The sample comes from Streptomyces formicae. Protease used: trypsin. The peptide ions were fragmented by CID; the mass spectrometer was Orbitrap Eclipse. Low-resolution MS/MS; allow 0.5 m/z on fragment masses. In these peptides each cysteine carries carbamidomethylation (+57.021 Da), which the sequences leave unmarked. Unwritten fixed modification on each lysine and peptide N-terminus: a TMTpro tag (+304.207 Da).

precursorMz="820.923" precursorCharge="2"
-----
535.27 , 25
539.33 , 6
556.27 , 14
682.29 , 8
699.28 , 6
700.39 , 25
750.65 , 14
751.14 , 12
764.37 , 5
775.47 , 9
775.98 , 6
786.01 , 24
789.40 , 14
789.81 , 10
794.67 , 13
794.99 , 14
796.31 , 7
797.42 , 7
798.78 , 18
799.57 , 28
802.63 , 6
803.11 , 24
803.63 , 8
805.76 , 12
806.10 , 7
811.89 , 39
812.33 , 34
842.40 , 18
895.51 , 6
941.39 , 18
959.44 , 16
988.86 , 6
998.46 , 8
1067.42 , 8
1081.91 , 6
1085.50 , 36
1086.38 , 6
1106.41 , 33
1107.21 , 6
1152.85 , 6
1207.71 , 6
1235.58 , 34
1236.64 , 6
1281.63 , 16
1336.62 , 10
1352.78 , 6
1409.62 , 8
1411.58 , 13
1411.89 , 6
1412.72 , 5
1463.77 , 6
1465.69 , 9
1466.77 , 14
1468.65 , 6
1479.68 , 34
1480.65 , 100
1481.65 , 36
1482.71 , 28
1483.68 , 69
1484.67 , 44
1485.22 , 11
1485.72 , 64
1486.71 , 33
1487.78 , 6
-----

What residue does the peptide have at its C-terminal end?
Arginine, R.

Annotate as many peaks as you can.
| m/z | ion |
|---|---|
| 556.27 | y5 |
| 700.39 | y7 |
| 799.57 | y8 |
| 959.44 | y9 |
| 1106.41 | y10 |
| 1235.58 | y11 |
| 535.27 | b2 |
| 842.40 | b4 |
| 998.46 | b6 |
| 1085.50 | b7 |
| 1281.63 | b9 |
| 1352.78 | b10 |
| 1466.77 | b11 |
| 539.33 | y5-NH3 |
| 1067.42 | b7-H2O |
| 941.39 | b5 or y9-H2O |
| 811.89 | parent-H2O²⁺ |
| 1086.38 | b7 M+1 |
| 1236.64 | y11 M+1 |

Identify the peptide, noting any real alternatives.
1. TEFCVGSPVANR (almost certain)

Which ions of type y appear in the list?
y5, y7, y8, y9, y10 and y11.